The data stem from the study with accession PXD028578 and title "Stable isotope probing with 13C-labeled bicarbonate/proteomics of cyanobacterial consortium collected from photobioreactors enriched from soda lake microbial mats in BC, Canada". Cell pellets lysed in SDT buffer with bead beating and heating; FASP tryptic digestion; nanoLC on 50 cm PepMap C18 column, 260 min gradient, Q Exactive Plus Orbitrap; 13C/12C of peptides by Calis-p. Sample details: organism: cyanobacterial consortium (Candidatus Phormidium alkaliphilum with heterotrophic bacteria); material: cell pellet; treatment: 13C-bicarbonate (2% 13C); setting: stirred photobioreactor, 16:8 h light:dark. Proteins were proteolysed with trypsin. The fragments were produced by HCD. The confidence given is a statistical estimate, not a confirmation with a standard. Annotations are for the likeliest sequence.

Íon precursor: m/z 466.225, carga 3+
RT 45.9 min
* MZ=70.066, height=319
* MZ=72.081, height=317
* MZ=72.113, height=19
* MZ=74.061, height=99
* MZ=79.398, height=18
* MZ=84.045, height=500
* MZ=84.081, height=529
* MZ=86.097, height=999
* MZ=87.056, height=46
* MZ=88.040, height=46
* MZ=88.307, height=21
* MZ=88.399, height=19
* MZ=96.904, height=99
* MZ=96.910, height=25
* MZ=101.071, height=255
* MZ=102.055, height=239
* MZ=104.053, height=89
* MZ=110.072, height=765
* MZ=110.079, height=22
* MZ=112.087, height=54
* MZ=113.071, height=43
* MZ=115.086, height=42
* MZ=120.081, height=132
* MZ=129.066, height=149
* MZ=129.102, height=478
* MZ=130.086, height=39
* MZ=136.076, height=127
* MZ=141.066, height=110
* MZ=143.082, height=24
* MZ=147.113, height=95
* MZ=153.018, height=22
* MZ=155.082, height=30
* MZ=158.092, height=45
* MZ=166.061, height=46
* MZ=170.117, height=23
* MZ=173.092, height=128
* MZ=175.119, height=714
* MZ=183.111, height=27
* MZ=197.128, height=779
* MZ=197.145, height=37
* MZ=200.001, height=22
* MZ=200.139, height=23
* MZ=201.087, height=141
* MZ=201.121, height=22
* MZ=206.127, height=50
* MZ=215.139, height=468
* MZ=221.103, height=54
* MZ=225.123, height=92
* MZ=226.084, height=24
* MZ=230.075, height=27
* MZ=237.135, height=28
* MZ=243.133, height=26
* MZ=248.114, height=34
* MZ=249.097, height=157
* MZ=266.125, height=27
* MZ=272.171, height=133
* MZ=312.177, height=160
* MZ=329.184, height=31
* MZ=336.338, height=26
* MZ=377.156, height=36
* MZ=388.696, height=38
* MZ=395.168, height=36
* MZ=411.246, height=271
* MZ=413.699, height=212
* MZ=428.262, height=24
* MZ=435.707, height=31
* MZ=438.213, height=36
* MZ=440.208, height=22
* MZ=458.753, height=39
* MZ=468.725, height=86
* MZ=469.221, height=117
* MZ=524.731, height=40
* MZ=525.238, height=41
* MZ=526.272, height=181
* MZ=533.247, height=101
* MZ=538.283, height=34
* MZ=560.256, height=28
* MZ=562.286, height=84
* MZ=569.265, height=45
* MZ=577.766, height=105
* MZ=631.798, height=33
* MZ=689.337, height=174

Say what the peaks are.
imm V at 72.081 | imm E-H2O at 84.045 | imm L/I at 86.097 | imm D at 88.040 | imm Q at 101.071 | a1 at 102.055 | imm H at 110.072 | imm R-NH3 at 112.087 | imm Y at 136.076 | y1-NH3 at 158.092 | internal-AE-CO at 173.092 | y1 at 175.119 | internal-AE at 201.087 | y3++ at 206.127 | a2 at 215.139 | b2-H2O at 225.123 | internal-VH at 237.135 | b2 at 243.133 | internal-QH at 266.125 | y2 at 312.177 | internal-EQH-H2O at 377.156 | internal-EQH at 395.168 | y3 at 411.246 | y6++ at 413.699 | y7-H2O++ at 468.725 | y7-NH3++ at 469.221 | y4 at 526.272 | y8-H2O++ at 533.247 | y9++ at 577.766 | y5 at 689.337

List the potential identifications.
ELAEQHYDVHR - 99%

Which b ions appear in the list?
b2.

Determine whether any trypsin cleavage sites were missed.
None present.

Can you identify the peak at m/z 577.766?
m/z 577.766 is assigned as y9++, that is, the last 9 residues (AEQHYDVHR), charge 2+.

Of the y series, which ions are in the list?
y1, y2, y3, y4, y5, y6 and y9.